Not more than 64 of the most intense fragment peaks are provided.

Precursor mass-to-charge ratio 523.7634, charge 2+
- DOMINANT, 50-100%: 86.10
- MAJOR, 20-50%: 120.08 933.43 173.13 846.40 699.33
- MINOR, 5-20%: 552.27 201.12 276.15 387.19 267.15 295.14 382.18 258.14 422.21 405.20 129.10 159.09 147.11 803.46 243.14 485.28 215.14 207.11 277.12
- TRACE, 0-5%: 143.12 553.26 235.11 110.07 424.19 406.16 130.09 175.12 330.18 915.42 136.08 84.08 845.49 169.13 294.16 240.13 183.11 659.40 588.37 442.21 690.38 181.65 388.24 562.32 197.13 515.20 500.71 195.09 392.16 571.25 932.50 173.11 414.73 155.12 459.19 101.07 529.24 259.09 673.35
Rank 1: ISFFFEEK
P(correct): 99%
Formula: C52H71N9O14; Calculated mass: 1045.5120 Da; Precursor error: +0.2 ppm; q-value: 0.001; Neutral mass: 1045.512 Da
Annotated peaks: y1 +K (147.11), y2 +E (276.15), y3 +E (405.20), y4 +F (552.27), y5 +F (699.33), y6 +F (846.40), y7 +S (933.43), b2 +IS (201.12), y1-H2O (129.10), y1-NH3 (130.09), y2-H2O (258.14), y3-H2O (387.19), y7-H2O (915.42), b2-H2O (183.11), b3-H2O (330.18), a2 (173.13), internal SF-CO (207.11), internal SF (235.11), internal FF-CO (267.15), internal FE (277.12), internal FF (295.14), internal SFF (382.18), internal FEE (406.16), internal FFF (442.21), internal SFFF (529.24), internal FFFE (571.25), K-NH3 immonium (84.08), L/I immonium (86.10), F immonium (120.08)

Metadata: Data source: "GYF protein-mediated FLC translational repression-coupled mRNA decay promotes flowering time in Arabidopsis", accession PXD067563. Species: Arabidopsis thaliana. The sample: material: seedlings; time: 1 week old; genotype: gyf-1 complemented with pGYF1-GYF1-GFP; treatment: GFP-Trap pull-down; extract: GFP-Trap immunoprecipitate, on-bead digest. Proteins were proteolysed with trypsin. Instrument: Orbitrap Eclipse; fragmentation: HCD.